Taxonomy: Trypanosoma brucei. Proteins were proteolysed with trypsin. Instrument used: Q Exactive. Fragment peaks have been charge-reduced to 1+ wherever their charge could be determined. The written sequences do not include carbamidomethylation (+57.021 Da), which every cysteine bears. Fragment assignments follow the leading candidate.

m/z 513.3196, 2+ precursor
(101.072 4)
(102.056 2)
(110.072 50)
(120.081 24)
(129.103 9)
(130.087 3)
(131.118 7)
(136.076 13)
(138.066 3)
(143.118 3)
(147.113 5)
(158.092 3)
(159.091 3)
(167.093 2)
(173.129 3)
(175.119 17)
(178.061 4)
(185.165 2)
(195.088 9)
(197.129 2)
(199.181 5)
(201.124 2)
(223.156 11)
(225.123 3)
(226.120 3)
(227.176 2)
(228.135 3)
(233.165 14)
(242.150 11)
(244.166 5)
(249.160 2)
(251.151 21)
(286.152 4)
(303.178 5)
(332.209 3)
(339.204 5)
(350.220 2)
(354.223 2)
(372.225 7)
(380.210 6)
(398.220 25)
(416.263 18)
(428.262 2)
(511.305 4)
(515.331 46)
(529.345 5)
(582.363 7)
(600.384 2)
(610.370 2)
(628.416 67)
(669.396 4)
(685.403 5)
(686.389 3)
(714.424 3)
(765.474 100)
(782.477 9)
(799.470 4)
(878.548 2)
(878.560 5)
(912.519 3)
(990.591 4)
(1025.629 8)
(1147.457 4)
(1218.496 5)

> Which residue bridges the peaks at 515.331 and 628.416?
Between the peaks lies a gap of 113.085, matching leucine or isoleucine (L/I), for which the residue mass is 113.084.

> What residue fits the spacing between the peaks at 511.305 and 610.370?
The separation is 99.065, consistent with valine (V) at residue mass 99.068.

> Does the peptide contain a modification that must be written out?
None to report.

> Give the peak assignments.
101.072 is imm Q | 110.072 is imm H | 120.081 is imm F | 158.092 is y1-NH3 | 175.119 is y1 | 223.156 is internal LH-CO | 233.165 is a2 | 242.150 is internal LQ | 251.151 is internal LH | 286.152 is y2-NH3 | 303.178 is y2 | 350.220 is internal HLV | 380.210 is b3-H2O | 398.220 is b3 | 416.263 is y3 | 511.305 is b4 | 515.331 is y4 | 610.370 is b5 | 628.416 is y5 | 765.474 is y6 | 878.560 is y7 | 1025.629 is p

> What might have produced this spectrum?
- FLHLVLQR (0.90)

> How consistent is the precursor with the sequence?
The computed m/z is 513.3164; the error is therefore +6.3 ppm.

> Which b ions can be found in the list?
b3, b4 and b5.

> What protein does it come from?
adenylate cyclase (Tb07.2F2.260, Q57VK6), residues 606 to 613 (shared; other genes: 1).

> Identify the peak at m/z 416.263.
The m/z 416.263 peak is y3, meaning the last 3 residues (LQR), charge 1+.